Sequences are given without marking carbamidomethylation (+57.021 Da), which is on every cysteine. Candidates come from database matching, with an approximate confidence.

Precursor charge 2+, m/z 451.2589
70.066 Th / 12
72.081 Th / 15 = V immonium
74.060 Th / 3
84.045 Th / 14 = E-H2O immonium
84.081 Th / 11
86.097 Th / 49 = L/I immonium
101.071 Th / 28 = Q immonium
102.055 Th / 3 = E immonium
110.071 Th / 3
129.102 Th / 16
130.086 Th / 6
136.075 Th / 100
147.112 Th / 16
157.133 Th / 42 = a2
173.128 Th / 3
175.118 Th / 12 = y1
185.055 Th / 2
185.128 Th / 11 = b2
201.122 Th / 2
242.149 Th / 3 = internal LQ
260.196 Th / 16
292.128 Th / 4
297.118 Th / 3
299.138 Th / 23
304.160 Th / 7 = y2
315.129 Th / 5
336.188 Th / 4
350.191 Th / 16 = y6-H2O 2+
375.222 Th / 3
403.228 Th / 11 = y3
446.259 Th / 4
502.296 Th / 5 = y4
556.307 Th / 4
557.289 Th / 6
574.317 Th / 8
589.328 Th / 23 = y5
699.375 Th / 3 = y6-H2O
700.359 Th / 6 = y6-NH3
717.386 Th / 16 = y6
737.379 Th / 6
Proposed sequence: ALQSVVER (confidence 99%)
Modified residues: none; Precursor error: +0.4 ppm; Bond coverage: 6 of 7; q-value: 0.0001; Protein: Pyridoxal phosphate homeostasis protein (PLPBP, A0A671TTM1); Species: Sparus aurata; Order not shown by the fragments: A1-L2
Probably mixed in: YYQADLK (2+), giving y1 147.11, y2 260.20, y3 375.22, y4 446.26, y5 574.32, y6 737.38

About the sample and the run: The sample under study is from Sparus aurata. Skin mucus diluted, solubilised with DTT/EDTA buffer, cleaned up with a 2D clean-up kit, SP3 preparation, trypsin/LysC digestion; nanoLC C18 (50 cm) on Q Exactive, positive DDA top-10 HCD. Experimental condition: material: skin mucus; treatment: hypoxia. Digestion was done with trypsin. Acquisition was done on Q Exactive.